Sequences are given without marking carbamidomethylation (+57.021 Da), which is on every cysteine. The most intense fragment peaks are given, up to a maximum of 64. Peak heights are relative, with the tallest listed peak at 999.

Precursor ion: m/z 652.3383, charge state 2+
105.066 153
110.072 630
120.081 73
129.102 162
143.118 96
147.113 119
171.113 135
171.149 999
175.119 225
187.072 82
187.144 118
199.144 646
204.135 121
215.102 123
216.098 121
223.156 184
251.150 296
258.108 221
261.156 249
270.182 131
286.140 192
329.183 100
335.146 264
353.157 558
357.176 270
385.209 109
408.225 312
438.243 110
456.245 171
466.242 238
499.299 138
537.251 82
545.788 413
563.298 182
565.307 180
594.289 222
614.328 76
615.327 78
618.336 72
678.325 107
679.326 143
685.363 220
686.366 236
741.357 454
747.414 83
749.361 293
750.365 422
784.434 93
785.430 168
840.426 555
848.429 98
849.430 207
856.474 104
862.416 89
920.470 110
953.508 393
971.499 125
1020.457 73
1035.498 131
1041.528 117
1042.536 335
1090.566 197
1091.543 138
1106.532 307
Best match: VVADAVADGLM(+15.99)AR, very high
Elemental formula: C54H94N16O19S
Calculated mass: 1302.6602 Da
Error: +1.4 ppm
Share of listed intensity explained: 33%
Backbone bonds with an ion: 8 of 12
Protein: Small ribosomal subunit protein uS2 (rpsB, Q0RDQ4)
Location: 216-228
Order not shown by the fragments: G9-A12
Assigned peaks: a2 171.149, y1 175.119, b2 199.144, internal ADA 258.108, b3 270.182, internal VAD 286.140, internal VADA 357.176, b4 385.209, b5 456.245, y5-CH4SO 499.299, y5 563.298, y12-NH3^2 594.289, y6-CH4SO 614.328, y6 678.325, y7-CH4SO 685.363, y7 749.361, y8-CH4SO 784.434, y8 848.429, y11-CH4SO 1041.528
Likely also present: SQHLVFGEFGGK (2+, m/z 653.33): y1 147.113, y2 204.135, b2 216.098, y3 261.156, b3 353.157, y4 408.225, b4 466.242, b5 565.307, y7 741.357, y8 840.426, y9 953.508, y10 1090.566

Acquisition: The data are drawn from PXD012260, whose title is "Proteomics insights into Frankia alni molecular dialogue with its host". Species sampled: Frankia alni ACN14a. Sample conditions: strain: ACN14a. Proteins were cut into peptides with trypsin. MS instrument: Q Exactive.